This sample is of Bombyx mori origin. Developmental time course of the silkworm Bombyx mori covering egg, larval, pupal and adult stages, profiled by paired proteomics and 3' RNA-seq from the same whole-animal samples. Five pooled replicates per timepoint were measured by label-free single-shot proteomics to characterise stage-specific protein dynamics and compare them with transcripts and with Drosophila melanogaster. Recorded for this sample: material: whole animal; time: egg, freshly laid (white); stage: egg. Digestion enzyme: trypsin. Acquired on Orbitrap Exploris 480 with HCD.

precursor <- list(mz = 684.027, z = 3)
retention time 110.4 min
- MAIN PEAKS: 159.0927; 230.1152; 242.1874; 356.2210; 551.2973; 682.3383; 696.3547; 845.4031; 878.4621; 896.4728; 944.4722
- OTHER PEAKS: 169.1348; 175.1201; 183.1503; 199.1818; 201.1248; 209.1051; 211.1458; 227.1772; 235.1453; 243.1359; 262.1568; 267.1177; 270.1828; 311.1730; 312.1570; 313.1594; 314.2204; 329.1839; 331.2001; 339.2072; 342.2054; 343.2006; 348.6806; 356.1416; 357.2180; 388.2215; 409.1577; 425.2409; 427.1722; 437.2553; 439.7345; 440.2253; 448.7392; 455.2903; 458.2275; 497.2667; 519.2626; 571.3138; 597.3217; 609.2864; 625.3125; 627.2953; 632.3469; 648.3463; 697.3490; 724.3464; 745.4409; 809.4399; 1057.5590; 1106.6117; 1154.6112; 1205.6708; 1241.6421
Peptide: (+57.02)-IVSMHALSPIVYMNYVR
Match probability: 0.55
Neutral mass: 2049.059 Da
Peaks accounted for:
- y6+, 845.40
- y7+, 944.47
- y5+, 682.34
- b8-H2O+, 878.46
- a2+, 242.19
- y4+, 551.30
- b8+, 896.47
- b6+, 696.35
- b7+, 809.44
- PI-CO internal, 183.15
- y1+, 175.12
- b8-H2O++, 439.73
- y9+, 1154.61
- b10+, 1106.61
- b5+, 625.31
- b2+, 270.18
- PI internal, 211.15
- b9++, 497.27
- y10+, 1241.64
- y8+, 1057.56
- LS internal, 201.12
- b5++, 313.16
- SMH internal, 356.14
- b8++, 448.74
- b6++, 348.68
- y3+, 437.26
- b3-H2O+, 339.21
- YMN internal, 409.16
- HA internal, 209.11
- b11+, 1205.67
- b3+, 357.22
- a5+, 597.32